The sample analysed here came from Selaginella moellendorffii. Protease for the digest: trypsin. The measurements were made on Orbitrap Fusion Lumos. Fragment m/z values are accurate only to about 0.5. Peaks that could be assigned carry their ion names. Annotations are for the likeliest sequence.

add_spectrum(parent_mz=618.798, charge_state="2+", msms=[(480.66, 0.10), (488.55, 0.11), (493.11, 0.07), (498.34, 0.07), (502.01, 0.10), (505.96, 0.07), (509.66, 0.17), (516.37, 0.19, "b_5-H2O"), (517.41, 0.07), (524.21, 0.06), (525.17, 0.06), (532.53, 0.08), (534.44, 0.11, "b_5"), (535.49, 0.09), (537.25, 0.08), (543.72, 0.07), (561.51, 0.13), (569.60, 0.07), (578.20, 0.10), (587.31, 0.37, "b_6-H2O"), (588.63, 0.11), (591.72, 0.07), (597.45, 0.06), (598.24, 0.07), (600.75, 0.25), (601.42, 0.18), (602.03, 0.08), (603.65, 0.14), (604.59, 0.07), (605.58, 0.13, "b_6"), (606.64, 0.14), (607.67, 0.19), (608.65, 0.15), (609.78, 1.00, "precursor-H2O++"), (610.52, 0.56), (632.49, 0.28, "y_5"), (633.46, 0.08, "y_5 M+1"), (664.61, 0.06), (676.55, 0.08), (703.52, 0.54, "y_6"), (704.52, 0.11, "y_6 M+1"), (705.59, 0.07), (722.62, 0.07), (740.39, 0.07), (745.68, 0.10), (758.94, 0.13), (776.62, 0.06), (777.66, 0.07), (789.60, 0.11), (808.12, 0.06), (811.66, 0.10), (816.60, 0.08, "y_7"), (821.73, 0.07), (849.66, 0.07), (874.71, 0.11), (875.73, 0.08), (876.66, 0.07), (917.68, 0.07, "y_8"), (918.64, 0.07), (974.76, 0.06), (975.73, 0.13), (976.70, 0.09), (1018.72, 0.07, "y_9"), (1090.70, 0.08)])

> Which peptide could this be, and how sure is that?
SMTTIADLNDR
Conf.: 98%
Runners-up: nothing close

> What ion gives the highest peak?
At m/z 609.78: precursor-H2O++, corresponding to the whole peptide after loss of water.